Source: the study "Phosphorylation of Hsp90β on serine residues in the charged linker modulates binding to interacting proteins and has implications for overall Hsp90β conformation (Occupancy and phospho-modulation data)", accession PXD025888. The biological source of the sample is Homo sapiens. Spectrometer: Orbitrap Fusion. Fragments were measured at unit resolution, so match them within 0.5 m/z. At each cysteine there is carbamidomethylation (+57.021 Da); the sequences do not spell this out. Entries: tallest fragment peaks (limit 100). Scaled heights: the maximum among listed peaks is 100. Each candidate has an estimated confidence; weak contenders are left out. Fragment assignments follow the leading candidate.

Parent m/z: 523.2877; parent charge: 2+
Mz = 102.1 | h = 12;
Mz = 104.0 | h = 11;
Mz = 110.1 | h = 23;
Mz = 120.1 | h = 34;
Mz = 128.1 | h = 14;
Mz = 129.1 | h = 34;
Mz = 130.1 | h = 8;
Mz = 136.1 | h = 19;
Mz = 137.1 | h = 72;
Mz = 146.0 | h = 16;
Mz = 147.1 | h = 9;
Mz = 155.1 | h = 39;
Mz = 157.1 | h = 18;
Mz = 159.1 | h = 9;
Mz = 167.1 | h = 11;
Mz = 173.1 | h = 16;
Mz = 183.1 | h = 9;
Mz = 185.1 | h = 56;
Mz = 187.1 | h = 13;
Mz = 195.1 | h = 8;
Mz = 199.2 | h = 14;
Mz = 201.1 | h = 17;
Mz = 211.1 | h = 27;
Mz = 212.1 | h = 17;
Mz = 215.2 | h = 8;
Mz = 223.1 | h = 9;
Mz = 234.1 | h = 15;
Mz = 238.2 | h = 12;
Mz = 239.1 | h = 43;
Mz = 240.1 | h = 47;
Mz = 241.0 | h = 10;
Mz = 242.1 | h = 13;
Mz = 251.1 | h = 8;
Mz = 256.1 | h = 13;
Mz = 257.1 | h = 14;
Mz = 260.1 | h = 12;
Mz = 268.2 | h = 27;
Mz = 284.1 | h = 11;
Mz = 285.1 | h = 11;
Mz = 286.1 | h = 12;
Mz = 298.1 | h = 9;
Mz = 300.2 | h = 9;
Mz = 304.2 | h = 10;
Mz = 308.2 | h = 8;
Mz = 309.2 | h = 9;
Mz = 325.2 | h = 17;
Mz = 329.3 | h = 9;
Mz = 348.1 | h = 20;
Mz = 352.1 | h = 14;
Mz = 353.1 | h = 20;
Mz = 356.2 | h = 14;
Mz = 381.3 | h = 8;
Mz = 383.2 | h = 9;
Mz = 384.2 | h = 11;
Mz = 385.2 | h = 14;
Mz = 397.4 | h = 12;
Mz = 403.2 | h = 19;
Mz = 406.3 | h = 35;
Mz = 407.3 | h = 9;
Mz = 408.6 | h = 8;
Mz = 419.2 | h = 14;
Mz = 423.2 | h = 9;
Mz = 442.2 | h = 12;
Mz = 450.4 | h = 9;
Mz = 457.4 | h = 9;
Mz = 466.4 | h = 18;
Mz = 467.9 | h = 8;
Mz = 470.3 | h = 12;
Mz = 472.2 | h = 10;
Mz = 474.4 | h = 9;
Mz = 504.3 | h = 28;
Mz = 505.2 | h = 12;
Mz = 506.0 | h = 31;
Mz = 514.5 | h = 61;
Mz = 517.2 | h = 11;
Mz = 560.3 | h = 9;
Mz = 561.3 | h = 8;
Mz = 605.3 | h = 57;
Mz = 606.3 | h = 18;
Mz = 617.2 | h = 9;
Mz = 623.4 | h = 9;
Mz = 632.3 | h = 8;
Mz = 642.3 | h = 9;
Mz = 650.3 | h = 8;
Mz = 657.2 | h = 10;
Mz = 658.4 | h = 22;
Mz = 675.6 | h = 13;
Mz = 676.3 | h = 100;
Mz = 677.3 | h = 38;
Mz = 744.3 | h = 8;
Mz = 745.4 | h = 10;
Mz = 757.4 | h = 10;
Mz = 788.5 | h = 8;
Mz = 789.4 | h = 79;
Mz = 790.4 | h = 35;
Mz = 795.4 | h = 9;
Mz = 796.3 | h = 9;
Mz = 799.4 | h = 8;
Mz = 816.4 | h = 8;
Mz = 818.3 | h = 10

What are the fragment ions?
F immonium at 120.1 | y1 at 185.1 | y2-18 at 238.2 | b2-18 at 239.1 | b2-17 at 240.1 | y2 at 256.1 | b2 at 257.1 | b3-18 at 352.1 | b3-17 at 353.1 | y3-18 at 385.2 | y3 at 403.2 | b4-18 at 423.2 | y4 at 504.3 | y4+i at 505.2 | precursor-18^2 at 514.5 | y5 at 605.3 | y5+i at 606.3 | y6-18 at 658.4 | y6 at 676.3 | y6+i at 677.3 | y7 at 789.4

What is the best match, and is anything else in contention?
#1 QQIATTFAR(+10)	0.99

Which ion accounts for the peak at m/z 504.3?
Peak m/z 504.3 -> y4: the last 4 residues (TFAR), charge 1+.

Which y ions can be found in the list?
y1, y2, y3, y4, y5, y6 and y7.

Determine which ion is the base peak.
Identity of m/z 676.3: y6 - the last 6 residues (ATTFAR), charge 1+.

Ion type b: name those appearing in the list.
b2.